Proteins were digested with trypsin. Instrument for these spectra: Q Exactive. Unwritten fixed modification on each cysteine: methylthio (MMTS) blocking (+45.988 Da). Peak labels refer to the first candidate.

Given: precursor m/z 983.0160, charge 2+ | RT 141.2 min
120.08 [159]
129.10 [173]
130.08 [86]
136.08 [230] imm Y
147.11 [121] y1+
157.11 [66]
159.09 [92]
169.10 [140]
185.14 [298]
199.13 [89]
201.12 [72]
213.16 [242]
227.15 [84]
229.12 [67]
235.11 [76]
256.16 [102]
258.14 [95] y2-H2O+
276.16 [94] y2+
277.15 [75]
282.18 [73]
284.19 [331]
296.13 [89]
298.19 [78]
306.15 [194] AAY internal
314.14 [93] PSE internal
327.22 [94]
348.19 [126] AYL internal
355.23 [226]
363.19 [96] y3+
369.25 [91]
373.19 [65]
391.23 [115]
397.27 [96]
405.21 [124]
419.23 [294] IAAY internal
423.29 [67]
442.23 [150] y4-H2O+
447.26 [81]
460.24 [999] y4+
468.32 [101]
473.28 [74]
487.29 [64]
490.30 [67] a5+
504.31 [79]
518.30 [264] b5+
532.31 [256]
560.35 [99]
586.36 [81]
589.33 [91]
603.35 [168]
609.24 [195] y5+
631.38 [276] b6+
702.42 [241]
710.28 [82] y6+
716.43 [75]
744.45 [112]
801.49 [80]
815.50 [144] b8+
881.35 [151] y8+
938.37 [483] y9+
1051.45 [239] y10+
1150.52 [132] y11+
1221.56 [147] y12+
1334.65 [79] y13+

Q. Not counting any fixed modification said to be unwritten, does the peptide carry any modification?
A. Negative.

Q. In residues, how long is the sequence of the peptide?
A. Number of residues: 19.

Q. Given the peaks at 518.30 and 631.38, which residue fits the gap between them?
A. The interval measures 113.08 and matches leucine or isoleucine (L/I), residue mass 113.08.

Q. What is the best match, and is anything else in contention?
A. VIAAYLLAVLGGNTCPSEK
Match confidence: 99%

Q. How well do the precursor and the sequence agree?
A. The deviation from the calculated m/z of 983.0128 is +3.2 ppm.

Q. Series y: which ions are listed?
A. y1, y2, y3, y4, y5, y6, y8, y9, y10, y11, y12 and y13.

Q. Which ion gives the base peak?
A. m/z 460.24 represents y4+, namely the last 4 residues (PSEK), charge 1+.

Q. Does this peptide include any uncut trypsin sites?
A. Count: 0.